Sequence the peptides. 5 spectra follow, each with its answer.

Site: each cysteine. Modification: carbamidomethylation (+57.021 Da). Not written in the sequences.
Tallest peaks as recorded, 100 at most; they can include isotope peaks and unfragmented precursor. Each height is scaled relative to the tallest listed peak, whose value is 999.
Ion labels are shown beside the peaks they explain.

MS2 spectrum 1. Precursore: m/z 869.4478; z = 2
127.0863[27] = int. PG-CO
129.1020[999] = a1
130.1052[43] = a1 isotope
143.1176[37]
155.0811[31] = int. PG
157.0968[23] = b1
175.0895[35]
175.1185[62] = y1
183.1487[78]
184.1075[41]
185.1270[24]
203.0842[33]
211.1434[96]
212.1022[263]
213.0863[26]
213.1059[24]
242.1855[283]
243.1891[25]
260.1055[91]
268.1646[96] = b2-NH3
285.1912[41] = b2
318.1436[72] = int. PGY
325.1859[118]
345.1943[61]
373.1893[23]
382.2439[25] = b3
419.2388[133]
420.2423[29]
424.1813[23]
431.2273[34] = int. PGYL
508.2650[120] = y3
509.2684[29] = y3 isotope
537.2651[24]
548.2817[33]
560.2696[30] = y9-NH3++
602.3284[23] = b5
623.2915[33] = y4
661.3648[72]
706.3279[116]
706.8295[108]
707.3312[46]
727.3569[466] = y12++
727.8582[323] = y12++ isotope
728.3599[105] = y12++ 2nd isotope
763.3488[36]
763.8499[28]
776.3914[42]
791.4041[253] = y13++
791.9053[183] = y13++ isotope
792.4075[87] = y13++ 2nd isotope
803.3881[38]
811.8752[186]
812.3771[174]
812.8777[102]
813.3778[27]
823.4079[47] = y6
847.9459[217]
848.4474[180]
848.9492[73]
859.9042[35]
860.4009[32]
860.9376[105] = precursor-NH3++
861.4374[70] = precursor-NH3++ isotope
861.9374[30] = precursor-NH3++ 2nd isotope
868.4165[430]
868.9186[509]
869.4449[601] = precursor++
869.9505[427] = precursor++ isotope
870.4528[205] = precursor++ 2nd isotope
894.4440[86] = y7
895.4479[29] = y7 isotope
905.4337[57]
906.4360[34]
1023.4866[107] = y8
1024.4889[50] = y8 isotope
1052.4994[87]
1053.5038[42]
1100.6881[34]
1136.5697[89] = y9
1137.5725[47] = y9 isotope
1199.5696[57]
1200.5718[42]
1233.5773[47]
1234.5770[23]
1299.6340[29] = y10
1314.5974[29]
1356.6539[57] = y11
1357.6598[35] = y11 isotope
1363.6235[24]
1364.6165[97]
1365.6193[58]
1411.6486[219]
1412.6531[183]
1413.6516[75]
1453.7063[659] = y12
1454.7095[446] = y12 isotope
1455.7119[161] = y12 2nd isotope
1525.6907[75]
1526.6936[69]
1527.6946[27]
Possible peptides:
- (carb)-LKPGYLEATVDWFR - 99%

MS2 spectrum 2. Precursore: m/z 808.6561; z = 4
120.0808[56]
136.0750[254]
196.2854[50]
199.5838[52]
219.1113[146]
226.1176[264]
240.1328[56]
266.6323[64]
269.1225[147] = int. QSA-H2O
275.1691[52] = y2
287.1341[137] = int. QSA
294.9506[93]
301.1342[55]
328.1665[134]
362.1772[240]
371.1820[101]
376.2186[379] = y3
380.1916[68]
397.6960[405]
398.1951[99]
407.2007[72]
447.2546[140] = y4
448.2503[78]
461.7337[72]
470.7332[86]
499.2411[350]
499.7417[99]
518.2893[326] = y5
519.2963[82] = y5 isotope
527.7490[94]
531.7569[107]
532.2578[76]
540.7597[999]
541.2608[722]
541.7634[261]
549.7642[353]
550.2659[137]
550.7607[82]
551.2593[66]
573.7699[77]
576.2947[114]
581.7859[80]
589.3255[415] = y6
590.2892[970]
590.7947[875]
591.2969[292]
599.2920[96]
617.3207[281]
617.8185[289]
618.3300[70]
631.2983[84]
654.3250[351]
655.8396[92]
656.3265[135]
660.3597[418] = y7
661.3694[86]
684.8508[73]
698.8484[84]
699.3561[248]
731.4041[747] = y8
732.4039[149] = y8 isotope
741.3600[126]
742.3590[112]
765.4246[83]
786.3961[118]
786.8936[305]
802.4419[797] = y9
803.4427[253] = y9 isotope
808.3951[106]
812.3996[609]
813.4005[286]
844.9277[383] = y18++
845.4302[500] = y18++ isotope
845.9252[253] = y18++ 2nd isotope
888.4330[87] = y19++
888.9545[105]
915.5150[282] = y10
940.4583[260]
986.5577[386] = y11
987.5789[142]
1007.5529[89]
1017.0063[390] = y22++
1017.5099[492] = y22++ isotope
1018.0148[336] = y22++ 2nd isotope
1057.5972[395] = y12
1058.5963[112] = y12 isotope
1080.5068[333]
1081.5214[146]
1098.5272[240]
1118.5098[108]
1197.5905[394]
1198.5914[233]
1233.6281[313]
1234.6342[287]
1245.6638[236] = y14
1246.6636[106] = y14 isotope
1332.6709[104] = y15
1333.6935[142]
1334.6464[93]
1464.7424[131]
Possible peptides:
- MVVPTQSAQGTVIGSSPQMSGMAALAAAAAATQK - 90%

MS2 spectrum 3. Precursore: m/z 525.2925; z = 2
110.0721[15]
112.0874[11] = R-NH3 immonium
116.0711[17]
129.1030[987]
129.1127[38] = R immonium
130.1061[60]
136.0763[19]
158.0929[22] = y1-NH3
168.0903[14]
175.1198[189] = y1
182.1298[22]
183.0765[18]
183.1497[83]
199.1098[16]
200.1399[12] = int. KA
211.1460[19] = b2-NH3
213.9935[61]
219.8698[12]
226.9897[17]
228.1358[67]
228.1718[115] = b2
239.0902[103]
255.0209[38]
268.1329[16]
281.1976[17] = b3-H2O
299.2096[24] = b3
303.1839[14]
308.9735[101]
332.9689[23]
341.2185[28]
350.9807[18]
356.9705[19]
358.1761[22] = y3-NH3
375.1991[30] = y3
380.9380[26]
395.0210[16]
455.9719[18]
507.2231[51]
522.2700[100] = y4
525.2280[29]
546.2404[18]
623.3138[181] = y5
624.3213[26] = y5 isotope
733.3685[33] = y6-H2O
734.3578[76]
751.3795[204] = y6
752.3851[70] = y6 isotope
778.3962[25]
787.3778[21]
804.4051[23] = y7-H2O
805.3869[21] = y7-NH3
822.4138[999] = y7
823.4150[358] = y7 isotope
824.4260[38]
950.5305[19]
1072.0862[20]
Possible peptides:
- VKAQTFAER - 99%

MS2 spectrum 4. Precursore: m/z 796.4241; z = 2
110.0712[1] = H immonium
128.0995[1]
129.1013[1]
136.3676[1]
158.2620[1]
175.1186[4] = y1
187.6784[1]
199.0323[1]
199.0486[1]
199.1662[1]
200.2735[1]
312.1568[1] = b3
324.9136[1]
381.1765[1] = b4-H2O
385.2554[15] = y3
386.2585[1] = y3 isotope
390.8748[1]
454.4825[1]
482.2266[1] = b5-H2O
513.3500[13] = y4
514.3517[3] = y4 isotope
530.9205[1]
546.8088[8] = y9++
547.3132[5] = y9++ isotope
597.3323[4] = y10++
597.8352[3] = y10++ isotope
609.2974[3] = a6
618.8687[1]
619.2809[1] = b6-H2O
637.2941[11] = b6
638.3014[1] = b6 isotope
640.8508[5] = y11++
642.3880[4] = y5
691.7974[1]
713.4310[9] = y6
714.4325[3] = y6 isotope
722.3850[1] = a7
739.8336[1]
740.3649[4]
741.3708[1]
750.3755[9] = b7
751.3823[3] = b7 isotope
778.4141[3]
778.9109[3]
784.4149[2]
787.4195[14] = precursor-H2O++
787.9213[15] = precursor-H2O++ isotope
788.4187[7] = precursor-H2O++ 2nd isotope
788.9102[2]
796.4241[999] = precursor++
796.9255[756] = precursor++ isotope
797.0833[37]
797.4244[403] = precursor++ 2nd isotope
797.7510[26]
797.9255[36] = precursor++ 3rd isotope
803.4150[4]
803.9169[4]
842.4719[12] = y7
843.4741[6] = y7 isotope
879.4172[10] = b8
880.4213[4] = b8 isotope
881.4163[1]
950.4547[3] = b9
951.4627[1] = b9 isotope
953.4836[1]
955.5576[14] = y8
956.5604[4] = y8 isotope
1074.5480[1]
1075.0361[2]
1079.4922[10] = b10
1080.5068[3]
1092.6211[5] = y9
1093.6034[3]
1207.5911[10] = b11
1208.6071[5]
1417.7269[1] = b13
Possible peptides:
- (pyro)-QSLSTHLEAEKPLR - 99%

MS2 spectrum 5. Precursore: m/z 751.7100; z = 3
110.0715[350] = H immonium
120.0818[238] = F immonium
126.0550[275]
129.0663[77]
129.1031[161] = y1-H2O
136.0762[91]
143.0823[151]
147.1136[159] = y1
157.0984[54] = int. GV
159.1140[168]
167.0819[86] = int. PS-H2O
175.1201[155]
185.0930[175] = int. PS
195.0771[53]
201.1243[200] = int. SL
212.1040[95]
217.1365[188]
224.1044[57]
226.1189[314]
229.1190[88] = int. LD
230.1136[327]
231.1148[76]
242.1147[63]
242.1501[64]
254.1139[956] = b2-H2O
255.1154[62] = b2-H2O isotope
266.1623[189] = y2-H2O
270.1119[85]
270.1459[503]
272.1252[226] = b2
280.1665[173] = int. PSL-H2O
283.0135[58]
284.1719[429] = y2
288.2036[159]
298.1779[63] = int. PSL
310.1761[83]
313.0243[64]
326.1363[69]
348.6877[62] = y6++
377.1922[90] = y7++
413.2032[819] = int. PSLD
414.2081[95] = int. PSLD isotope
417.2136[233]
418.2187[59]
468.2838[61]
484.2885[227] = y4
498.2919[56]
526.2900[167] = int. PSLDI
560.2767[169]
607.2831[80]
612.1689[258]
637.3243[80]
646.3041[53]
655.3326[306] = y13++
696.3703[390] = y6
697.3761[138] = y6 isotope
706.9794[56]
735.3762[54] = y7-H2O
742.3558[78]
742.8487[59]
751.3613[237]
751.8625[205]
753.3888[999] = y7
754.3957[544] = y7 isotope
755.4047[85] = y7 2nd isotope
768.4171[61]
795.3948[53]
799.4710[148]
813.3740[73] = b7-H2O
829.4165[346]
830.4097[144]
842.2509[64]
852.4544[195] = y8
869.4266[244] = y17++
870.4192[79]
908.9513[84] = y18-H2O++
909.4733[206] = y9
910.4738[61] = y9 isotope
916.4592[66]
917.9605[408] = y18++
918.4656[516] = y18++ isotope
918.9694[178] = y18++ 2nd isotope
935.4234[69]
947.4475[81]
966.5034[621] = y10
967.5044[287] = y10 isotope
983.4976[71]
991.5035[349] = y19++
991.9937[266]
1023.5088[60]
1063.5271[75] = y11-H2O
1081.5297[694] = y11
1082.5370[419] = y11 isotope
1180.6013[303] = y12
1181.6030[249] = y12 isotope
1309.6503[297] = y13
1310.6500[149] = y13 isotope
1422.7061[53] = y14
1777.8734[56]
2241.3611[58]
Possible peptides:
- (ac)-TQFPSLDIEVDGGVGPDTVHK - 99%

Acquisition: Organism: Homo sapiens. The proteins had been digested by trypsin. Fragmentation technique: HCD.